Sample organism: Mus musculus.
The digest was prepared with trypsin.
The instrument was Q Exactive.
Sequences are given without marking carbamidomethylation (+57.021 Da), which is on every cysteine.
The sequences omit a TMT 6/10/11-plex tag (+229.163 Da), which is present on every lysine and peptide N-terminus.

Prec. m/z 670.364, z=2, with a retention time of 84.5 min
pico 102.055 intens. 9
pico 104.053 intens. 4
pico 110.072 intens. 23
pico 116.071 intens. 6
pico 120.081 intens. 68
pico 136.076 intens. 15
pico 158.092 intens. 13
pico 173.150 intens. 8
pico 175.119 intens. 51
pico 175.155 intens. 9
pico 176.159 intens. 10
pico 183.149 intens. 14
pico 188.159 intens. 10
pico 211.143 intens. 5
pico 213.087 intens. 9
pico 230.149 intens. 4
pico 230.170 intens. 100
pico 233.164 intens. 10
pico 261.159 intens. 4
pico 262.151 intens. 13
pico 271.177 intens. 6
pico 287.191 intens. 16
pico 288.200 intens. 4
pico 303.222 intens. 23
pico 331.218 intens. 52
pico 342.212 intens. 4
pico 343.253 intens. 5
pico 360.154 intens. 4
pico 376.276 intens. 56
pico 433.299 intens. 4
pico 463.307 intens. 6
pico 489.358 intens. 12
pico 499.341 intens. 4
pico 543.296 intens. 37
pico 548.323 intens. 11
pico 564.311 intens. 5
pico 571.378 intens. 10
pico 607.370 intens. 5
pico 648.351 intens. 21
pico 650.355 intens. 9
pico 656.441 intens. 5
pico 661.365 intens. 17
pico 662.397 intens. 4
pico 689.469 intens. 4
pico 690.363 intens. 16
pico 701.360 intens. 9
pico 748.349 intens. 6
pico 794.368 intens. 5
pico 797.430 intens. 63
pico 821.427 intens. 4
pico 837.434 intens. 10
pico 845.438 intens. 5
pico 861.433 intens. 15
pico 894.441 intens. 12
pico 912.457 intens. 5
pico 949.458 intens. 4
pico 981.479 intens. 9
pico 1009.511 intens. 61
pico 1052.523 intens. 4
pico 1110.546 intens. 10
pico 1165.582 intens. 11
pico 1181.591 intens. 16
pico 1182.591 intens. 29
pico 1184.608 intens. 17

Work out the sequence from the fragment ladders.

From precursor m/z 670.364 and charge 2+, the neutral mass comes to 1338.713 Da.

y-ion ladder, read starting at the C-terminus, from H2O plus a proton (19.018):
y1 175.119: +156.101 = R
y2 288.200: +113.081 = L/I
y(n) 650.355: +362.155 = a gap of unknown composition
y(n) 797.430: +147.075 = F
y(n) 912.457: +115.027 = D
y(n) 1009.511: +97.054 = P
The gap from the last y ion to the whole peptide (MH+) is 330.21, which corresponds to T with the terminal +229.16

Stepping through the b ions from the N-terminus, beginning from a proton (1.007):
b1 331.218: +330.211 = T with the terminal +229.16
b3 543.296: +212.078 = a gap, perhaps D + P
b4 690.363: +147.067 = F
b5 837.434: +147.071 = F
b6 894.441: +57.007 = G
b7 981.479: +87.038 = S
b8 1052.523: +71.044 = A
(MH+ - H2O) less the final b ion: 269.19 = a gap, perhaps L/I + R

TPDFFGSALR matches; calculated mass 1338.713 Da. Caveat: nothing in these steps tells L from I.

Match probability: 0.99
Peak identities: 120.081: Imm-F; 158.092: y1-NH3+; 175.119: y1+; 213.087: internal PD; 230.170: whole tag; 271.177: y2-NH3+; 288.200: y2+; 303.222: a1+; 331.218: b1+; 342.212: y3-NH3+; 360.154: internal PDF; 543.296: b3+; 650.355: y6+; 661.365: p-H2O++; 690.363: b4+; 797.430: y7+; 837.434: b5+; 894.441: b6+; 912.457: y8+; 981.479: b7+; 1009.511: y9+; 1052.523: b8+